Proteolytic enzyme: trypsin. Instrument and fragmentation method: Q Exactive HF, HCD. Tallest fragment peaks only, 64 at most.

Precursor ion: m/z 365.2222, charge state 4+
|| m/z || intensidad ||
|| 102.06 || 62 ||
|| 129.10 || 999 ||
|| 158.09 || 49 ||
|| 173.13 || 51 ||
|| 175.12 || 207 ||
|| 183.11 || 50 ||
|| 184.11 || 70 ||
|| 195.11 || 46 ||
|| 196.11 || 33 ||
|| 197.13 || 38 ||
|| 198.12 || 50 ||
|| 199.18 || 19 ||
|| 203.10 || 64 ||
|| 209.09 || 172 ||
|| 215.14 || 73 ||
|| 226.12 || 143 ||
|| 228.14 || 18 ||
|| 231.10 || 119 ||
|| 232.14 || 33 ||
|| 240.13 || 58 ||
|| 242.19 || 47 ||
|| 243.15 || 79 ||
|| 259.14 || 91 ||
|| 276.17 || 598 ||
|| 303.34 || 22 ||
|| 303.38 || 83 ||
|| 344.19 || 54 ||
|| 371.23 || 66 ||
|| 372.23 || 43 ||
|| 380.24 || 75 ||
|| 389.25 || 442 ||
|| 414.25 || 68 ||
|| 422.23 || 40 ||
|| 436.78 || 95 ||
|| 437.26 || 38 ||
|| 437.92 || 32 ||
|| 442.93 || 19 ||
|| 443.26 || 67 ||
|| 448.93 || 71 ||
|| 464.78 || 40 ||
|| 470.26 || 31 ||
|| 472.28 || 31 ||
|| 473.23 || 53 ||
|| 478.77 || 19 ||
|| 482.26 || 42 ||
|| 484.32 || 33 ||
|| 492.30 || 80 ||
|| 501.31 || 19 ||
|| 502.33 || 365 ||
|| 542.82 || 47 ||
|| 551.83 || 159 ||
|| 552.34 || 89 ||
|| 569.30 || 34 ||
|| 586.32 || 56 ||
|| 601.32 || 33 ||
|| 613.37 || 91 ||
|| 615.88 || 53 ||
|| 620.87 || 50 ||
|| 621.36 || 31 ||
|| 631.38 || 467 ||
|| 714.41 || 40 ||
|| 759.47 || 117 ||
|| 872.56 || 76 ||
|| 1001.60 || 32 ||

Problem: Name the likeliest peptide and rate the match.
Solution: {"LEKTEIINKLTR": "99%"}

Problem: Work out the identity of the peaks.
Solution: 102.06 E immonium; 158.09 y1-NH3; 175.12 y1; 215.14 a2; 259.14 y2-NH3; 276.17 y2; 371.23 b3; 372.23 y3-NH3; 389.25 y3; 414.25 b7++; 448.93 y11+++; 470.26 internal EIIN; 472.28 b4; 601.32 b5; 631.38 y5; 714.41 b6

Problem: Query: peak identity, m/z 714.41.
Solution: The m/z 714.41 peak is b6, meaning the first 6 residues (LEKTEI), charge 1+.

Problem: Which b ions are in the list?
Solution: b3, b4, b5, b6 and b7.